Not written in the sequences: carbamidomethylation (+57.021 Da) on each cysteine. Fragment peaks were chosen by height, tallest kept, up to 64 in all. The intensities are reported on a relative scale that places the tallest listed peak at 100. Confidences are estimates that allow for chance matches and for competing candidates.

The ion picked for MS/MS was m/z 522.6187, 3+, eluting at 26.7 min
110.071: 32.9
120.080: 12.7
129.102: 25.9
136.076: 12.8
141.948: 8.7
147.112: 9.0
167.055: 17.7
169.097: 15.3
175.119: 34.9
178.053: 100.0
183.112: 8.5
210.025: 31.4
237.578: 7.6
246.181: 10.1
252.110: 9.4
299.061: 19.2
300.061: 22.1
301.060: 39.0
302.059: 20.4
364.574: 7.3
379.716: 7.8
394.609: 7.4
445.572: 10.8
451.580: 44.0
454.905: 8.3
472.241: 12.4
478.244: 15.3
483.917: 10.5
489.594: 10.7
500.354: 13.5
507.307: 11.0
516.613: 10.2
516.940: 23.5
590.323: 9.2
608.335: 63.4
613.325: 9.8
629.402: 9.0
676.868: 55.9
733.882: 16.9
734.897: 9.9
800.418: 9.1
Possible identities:
  VNHSDREVELVLR - very high, 99%
Modifications: none; Chemical formula: C66H112N22O22; Theoretical neutral mass: 1564.8322 Da; Cleavages seen: 7 of 12; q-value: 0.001; Source protein: CS domain-containing protein (ASPBRDRAFT_231888, A0A1L9V0C6); Protein's organism: Aspergillus brasiliensis
Fragment ions: 110.071 (H immonium) | 175.119 (y1) | 451.580 (y11^3+) | 489.594 (y12^3+) | 500.354 (y4) | 507.307 (y8^2+) | 516.613 (p-18^3+) | 516.940 (p-17^3+) | 608.335 (y10^2+) | 629.402 (y5) | 676.868 (y11^2+) | 733.882 (y12^2+)

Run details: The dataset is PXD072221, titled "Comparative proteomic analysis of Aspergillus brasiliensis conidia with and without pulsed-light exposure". The sample was taken from Aspergillus brasiliensis CBS 101740. Digest: trypsin. The instrument in this experiment was Q Exactive HF.